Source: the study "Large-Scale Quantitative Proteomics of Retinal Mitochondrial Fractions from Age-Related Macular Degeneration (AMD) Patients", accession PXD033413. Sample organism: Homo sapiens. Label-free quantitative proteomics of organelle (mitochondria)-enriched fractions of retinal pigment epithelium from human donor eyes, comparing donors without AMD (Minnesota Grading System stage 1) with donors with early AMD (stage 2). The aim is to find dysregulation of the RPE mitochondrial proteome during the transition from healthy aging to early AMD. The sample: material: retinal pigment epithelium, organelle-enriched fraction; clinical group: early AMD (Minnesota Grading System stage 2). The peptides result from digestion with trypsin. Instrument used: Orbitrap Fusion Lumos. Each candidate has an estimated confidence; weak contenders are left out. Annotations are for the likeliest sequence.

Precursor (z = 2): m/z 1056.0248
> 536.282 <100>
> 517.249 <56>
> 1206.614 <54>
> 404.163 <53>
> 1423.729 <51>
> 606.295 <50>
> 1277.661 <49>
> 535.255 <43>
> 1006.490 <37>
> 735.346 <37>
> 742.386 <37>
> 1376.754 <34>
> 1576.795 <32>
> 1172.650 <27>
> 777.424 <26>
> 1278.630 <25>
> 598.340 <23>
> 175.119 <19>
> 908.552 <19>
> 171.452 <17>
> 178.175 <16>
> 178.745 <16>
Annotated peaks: y1+ +R (175.12); y4+ +PTY (536.28); y6+ +IQ (777.42); y8+ +ND (1006.49); y10+ +SL (1206.61); y11+ +A (1277.66); y14+ +AEV (1576.80); b4+ (535.26); b5+ +A (606.30); b6+ +E (735.35); b3-H2O+ (404.16); b4-H2O+ (517.25)
Top candidate: (ac)-MFTLAEVASLNDIQPTYR
Confidence: 99%
Runners-up: none close
PTMs: acetylation on the N-terminus; Elemental formula: C94H147N23O30S; Share of listed intensity explained: 68%; Backbone bonds with an ion: 9 of 17